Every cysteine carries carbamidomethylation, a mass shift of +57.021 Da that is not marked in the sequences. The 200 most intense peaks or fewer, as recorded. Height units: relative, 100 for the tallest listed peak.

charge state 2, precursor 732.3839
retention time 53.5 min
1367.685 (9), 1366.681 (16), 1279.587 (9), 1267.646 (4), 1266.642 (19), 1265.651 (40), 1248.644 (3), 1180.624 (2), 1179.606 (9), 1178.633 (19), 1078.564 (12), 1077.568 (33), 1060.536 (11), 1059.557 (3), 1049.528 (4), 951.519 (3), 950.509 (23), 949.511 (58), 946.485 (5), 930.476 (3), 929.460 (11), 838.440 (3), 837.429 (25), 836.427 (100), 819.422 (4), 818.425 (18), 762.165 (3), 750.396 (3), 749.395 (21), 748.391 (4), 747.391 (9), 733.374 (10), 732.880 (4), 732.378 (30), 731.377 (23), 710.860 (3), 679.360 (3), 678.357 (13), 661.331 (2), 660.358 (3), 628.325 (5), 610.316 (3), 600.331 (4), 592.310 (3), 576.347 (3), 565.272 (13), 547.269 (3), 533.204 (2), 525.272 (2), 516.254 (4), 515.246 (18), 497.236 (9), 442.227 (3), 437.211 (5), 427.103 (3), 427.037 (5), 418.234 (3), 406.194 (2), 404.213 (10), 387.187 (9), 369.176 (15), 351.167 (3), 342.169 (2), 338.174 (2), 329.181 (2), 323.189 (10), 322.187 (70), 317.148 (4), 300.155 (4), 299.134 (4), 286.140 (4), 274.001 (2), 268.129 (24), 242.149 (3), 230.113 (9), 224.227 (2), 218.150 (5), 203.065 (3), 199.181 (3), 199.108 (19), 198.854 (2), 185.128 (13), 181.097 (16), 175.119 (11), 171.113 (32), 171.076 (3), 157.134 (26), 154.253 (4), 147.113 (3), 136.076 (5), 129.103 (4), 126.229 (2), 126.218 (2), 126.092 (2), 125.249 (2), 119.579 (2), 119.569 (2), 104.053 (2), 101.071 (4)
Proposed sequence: PTSTQISAIQDFR
Chance of being right: 0.90
Next best: nothing close
Modified residues: none | Formula: C63H102N18O22 | Precursor error: +7.9 ppm | Share of listed intensity explained: 75% | Cleavages seen: 12 of 12 | Protein's organism: Drosophila melanogaster
Ions assigned: [(101.071, "imm. Q"), (157.134, "internal AI-CO"), (171.113, "a2"), (175.119, "y1"), (181.097, "b2-H2O"), (185.128, "internal AI"), (199.108, "b2"), (230.113, "internal TQ"), (242.149, "internal QI"), (268.129, "b3-H2O"), (286.140, "b3"), (322.187, "y2"), (323.189, "y2 13C"), (329.181, "internal QIS"), (369.176, "b4-H2O"), (387.187, "b4"), (437.211, "y3"), (497.236, "b5-H2O"), (515.246, "b5"), (516.254, "b5 13C"), (547.269, "y4-H2O"), (565.272, "y4"), (600.331, "a6"), (610.316, "b6-H2O"), (628.325, "b6"), (661.331, "y5-NH3"), (678.357, "y5"), (679.360, "y5 13C"), (732.378, "precursor²⁺"), (732.880, "precursor²⁺ 13C"), (749.395, "y6"), (750.396, "y6 13C"), (818.425, "y7-H2O"), (819.422, "y7-H2O 13C"), (836.427, "y7"), (837.429, "y7 13C"), (949.511, "y8"), (950.509, "y8 13C"), (951.519, "y8 13C2"), (1059.557, "y9-H2O"), (1060.536, "y9-NH3"), (1077.568, "y9"), (1078.564, "y9 13C"), (1265.651, "y11"), (1366.681, "y12"), (1367.685, "y12 13C")]

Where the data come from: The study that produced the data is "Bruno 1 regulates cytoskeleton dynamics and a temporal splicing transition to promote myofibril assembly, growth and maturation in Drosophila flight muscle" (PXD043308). The analysed material came from Drosophila melanogaster. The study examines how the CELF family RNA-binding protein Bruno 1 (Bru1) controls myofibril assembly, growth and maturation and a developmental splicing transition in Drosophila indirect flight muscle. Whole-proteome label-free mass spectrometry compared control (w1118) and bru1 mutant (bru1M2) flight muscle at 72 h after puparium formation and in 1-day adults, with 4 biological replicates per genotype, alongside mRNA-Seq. The proteins had been digested by trypsin. Spectra from Q Exactive HF, fragmentation method HCD.